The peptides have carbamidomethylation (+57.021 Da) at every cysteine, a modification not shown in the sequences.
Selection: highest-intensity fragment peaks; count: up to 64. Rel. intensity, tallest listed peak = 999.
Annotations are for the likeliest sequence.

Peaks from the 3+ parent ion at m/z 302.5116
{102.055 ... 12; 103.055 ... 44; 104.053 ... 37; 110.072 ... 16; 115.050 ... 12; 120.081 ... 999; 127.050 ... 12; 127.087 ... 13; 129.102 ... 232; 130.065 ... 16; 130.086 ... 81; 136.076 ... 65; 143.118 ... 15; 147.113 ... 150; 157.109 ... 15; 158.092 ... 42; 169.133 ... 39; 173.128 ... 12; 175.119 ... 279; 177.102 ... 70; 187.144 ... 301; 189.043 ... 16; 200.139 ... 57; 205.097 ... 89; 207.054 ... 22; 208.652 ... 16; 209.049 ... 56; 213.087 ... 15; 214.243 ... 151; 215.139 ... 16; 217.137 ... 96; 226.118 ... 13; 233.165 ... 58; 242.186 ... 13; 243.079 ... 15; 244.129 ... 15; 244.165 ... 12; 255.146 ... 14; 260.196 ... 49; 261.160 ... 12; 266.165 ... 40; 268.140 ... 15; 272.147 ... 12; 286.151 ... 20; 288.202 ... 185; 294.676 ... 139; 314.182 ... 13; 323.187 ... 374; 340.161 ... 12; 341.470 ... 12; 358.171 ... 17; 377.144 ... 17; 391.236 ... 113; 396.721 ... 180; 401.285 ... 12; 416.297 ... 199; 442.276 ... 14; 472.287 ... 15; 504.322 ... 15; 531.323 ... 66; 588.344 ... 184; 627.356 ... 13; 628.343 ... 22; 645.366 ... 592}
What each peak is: 175.12 -> y(1); 288.20 -> y(2); 416.30 -> y(3); 208.65 -> y(3)++; 531.32 -> y(4); 266.17 -> y(4)++; 588.34 -> y(5); 294.68 -> y(5)++; 645.37 -> y(6); 323.19 -> y(6)++; 396.72 -> y(7)++; 261.16 -> b(2); 157.11 -> y(1)-H2O; 158.09 -> y(1)-NH3; 200.14 -> y(3)-NH3++; 627.36 -> y(6)-H2O; 628.34 -> y(6)-NH3; 314.18 -> y(6)-H2O++; 233.17 -> a(2); 115.05 -> internal GG; 177.10 -> internal FG-CO; 205.10 -> internal FG; 242.19 -> internal KI; 244.13 -> internal DK; 358.17 -> internal GGDK; 377.14 -> internal FGGD; 120.08 -> immonium F
Proposed sequence: IFGGDKIR (firm, 99%)
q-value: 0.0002 | Neutral mass: 904.513 Da | Residues the ladder does not order: none

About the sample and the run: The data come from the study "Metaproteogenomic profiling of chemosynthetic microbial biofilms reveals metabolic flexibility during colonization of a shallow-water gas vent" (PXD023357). Peptides were generated by digestion with trypsin.